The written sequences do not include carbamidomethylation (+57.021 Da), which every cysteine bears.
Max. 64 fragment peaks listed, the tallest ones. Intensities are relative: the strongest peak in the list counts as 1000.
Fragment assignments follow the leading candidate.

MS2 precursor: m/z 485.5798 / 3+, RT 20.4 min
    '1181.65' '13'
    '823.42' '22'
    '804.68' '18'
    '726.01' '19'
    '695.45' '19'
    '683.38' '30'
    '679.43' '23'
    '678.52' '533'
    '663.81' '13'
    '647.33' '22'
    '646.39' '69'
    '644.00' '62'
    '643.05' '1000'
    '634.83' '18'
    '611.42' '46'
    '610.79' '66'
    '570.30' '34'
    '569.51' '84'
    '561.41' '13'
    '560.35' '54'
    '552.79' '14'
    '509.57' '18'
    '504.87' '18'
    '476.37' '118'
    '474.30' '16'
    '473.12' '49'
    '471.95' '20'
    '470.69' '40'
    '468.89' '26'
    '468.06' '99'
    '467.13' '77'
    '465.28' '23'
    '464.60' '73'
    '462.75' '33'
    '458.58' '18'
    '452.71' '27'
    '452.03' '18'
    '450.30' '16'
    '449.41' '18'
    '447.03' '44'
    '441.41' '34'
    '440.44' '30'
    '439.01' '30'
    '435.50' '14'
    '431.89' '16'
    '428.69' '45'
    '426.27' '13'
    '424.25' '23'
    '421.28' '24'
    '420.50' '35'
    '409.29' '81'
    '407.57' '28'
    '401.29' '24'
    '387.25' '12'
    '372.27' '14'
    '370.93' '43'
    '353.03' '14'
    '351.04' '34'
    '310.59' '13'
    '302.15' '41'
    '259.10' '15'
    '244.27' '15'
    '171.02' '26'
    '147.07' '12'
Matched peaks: 440.44 [y7++]; 569.51 [y9++ +EE]; 643.05 [y10++ +M(ox)]; 678.52 [y11++ +A]; 452.71 [y11+++]; 171.02 [b2 +VA]; 560.35 [y9-H2O++]
Likeliest peptide: VAM(ox)EEALEQYKK [0.99]
Mods: oxidation on M3 | Calculated mass: 1453.7123 Da | Precursor mass error: +3.6 ppm | Explained intensity: 49% | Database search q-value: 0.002 | Source protein: Nucleolar protein 56 (Tb08.10J17.600, Q580Z5) | Organism: Trypanosoma brucei | Measured neutral mass: 1453.718 Da | Stretches of unproven order: A6-K12

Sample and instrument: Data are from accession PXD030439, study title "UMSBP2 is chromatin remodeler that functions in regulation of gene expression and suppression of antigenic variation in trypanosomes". The sample analysed here came from Trypanosoma brucei. The sample: material: cell lysate; treatment: affinity pull-down with TbUMSBP2 bait; extract: high-salt eluate, SDS-PAGE gel band, tryptic digest. Digestion was done with trypsin. The mass spectrometer used was LTQ Orbitrap, with CID as the fragmentation method. Low-resolution MS/MS; allow 0.5 m/z on fragment masses.